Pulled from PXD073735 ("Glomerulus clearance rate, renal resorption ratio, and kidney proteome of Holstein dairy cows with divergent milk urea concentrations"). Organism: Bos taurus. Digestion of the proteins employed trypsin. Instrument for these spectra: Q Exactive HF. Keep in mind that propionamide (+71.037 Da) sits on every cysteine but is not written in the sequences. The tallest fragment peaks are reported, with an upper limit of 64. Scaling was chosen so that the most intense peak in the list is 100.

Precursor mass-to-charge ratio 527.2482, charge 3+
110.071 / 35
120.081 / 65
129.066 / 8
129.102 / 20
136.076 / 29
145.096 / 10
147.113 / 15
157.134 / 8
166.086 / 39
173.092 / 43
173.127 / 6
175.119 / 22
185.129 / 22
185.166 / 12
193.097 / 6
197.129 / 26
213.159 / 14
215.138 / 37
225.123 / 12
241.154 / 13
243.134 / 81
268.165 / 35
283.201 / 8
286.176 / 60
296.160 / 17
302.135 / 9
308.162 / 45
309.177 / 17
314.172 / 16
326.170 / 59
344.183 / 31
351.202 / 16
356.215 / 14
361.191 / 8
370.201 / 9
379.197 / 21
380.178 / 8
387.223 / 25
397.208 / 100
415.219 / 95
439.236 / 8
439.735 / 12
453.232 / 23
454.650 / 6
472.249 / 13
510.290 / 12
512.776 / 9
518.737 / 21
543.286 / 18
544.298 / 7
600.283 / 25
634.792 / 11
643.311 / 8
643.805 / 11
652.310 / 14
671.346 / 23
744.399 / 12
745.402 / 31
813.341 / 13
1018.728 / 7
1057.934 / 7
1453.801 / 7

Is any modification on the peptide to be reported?
Yes, record oxidation on M10.

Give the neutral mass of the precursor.
Using (m/z − 1.00728) × 3, the mass is 1578.723 Da.

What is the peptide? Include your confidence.
RLDSAQPHFM(ox)SQF (prob. 0.99)

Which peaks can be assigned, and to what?
* 120.08 = immonium F
* 166.09 = y1
* 110.07 = immonium H
* 600.28 = b10++
* 671.35 = b6
* 453.23 = b8++
* 543.29 = b5
* 472.25 = b4
* 643.81 = b11++
* 634.79 = b11-H2O++